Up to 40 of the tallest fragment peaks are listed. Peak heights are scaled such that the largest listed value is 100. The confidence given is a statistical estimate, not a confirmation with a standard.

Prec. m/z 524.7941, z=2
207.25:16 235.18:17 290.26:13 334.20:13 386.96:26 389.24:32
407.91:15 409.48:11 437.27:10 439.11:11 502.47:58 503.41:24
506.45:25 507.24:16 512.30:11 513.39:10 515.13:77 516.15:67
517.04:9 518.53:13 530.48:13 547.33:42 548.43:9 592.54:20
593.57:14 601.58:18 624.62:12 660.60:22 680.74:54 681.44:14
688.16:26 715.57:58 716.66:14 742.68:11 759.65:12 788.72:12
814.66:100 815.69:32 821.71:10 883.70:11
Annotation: 290.26 y2 +DR; 389.24 y3 +V; 502.47 y4 +L; 601.58 y5 +V; 715.57 y6 +N; 814.66 y7 +V; 407.91 y7(2+); 235.18 b2 +SF; 334.20 b3 +V; 547.33 b5 +NV; 660.60 b6 +L; 759.65 b7 +V; 530.48 b5-NH3; 207.25 a2; 503.41 y4 M+1; 548.43 b5 M+1; 716.66 y6 M+1; 815.69 y7 M+1
Best hit: SFVNVLVDR, 0.99
Modified residues: none | Chemical formula: C47H77N13O14 | Explained intensity: 52% | Backbone bonds with an ion: 6 of 8 | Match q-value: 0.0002 | Residues the ladder does not order: S1-F2, D8-R9

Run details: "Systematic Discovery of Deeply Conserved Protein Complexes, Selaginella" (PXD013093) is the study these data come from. Sample species: Selaginella moellendorffii. The protein sample was treated with trypsin for digestion. Data were collected on Orbitrap Fusion Lumos. Low-resolution MS/MS; allow 0.5 m/z on fragment masses.